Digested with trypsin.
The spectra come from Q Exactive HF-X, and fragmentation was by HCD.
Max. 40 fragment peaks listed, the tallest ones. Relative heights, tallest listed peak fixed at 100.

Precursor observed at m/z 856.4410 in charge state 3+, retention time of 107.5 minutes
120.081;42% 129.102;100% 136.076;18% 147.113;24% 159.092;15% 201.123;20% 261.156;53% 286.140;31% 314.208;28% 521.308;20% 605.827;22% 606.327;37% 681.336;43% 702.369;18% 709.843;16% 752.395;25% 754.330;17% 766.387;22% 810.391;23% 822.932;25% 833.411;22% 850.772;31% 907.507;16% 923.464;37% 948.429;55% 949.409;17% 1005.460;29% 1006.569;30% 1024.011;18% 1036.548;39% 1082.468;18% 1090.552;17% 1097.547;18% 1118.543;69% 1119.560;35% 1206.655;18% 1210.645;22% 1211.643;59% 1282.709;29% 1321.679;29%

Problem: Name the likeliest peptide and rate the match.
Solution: {"RIGNNFMDGLKDGIILC(+57.02)EFINK": "99%"}

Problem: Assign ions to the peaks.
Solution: 120.081 is F immonium | 129.102 is y1-H2O | 147.113 is y1 | 261.156 is y2 | 286.140 is int. DGL | 521.308 is y4 | 681.336 is b12^2+ | 702.369 is b6 | 709.843 is b13^2+ | 766.387 is b14^2+ | 810.391 is y6 | 822.932 is b15^2+ | 833.411 is b7 | 850.772 is precursor-NH3^3+ | 923.464 is y7 | 948.429 is b8 | 1005.460 is b9 | 1024.011 is b18^2+ | 1036.548 is y8 | 1090.552 is a10 | 1097.547 is b19^2+ | 1118.543 is b10 | 1206.655 is y10 | 1321.679 is y11

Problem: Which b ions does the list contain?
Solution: b6, b7, b8, b9, b10, b12, b13, b14, b15, b18 and b19.

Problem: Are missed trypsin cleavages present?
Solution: Missed cleavage count: 2; located after R1 and K11.

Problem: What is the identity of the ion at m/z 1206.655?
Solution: The peak at m/z 1206.655 belongs to y10, i.e. the last 10 residues (GIILCEFINK), charge 1+.

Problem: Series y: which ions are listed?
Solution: y1, y2, y4, y6, y7, y8, y10 and y11.